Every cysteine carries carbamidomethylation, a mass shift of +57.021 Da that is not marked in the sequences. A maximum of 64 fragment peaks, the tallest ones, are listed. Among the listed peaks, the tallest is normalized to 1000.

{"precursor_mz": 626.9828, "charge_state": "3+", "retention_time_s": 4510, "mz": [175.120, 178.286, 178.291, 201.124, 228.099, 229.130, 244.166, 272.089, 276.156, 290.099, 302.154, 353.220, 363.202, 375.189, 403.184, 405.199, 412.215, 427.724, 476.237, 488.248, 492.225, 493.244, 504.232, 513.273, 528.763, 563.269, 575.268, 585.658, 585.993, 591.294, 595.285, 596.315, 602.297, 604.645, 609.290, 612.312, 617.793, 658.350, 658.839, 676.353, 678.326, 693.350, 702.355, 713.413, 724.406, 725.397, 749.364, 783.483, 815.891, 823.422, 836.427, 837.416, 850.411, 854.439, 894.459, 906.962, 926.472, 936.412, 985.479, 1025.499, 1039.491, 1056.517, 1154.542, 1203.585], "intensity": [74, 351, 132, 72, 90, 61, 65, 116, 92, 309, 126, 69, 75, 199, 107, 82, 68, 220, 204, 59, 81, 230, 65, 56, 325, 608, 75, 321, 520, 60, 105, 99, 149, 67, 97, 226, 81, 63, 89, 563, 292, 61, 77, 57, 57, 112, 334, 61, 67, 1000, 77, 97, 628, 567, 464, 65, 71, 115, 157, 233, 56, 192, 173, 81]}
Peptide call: QAQINGLEMAFLSAEEK (confidence 99%)
Chemical formula: C81H131N21O28S | Calculated monoisotopic mass: 1877.9193 Da | Protein: Adenosine deaminase (add, P22333) | Protein positions: 307-323 | Species: Escherichia coli | Neutral mass: 1877.927 Da
Assigned peaks: 276.16 y2, 405.20 y3, 476.24 y4, 563.27 y5, 676.35 y6, 823.42 y7, 412.22 y7(2+), 894.46 y8, 1025.50 y9, 1154.54 y10, 612.31 b6, 725.40 b7, 854.44 b8, 985.48 b9, 1056.52 b10, 1203.59 b11, 595.29 b6-NH3, 836.43 b8-H2O, 837.42 b8-NH3, 1039.49 b10-NH3, 201.12 LS internal

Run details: Material from Escherichia coli was analysed. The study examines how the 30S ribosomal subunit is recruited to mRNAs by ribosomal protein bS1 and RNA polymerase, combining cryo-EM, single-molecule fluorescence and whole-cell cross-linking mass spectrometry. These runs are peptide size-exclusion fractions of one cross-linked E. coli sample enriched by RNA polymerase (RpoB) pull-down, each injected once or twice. Recorded for this sample: fraction: peptide SEC fraction 8. Proteins were proteolysed with trypsin. The fragmentation method was HCD, and the measurements were made on Orbitrap Fusion Lumos.